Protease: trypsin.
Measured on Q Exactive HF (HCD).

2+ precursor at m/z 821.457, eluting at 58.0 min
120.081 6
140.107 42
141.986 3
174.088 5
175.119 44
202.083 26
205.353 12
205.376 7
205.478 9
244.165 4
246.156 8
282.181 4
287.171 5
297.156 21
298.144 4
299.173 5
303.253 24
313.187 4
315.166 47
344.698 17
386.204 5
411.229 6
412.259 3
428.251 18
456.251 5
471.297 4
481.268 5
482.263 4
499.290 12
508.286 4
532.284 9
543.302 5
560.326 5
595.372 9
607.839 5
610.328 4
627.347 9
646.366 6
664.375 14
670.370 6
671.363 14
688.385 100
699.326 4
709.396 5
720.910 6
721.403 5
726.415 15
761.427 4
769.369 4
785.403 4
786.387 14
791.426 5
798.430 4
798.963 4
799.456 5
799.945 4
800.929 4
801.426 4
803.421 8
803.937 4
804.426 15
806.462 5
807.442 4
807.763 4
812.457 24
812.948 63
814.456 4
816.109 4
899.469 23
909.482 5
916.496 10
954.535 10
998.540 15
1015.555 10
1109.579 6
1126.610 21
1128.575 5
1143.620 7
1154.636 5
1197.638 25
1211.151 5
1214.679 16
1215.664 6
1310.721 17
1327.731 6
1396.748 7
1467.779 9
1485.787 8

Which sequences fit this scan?
NSILAQVLDQSARAR
Estimated probability: 99%
Other candidates: nothing close

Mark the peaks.
y1 175.119 | y2 246.156 | y5 560.326 | y6 688.385 | y7 803.421 | y8 916.496 | y9 1015.555 | y9^2 508.286 | y10 1143.620 | y11 1214.679 | y11^2 607.839 | y12 1327.731 | y12^2 664.375 | y13^2 720.910 | b2 202.083 | b3 315.166 | b4 428.251 | b5 499.290 | b6 627.347 | b7 726.415 | b9 954.535 | b13 1396.748 | b14 1467.779 | y5-NH3 543.302 | y6-H2O 670.370 | y6-NH3 671.363 | y7-H2O 785.403 | y7-NH3 786.387 | y8-NH3 899.469 | y9-NH3 998.540 | y10-NH3 1126.610 | y11-NH3 1197.638 | y12-NH3 1310.721 | b3-H2O 297.156 | b3-NH3 298.144 | b4-NH3 411.229 | b5-H2O 481.268 | b5-NH3 482.263 | b6-NH3 610.328 | b7-NH3 709.396 | a2 174.088 | a3 287.171 | a5 471.297 | parent-H2O^2 812.457 | parent-NH3^2 812.948 | internal-AQV 299.173 | internal-LAQ 313.187 | internal-LAQV 412.259

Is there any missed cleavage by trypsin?
1, located after R13.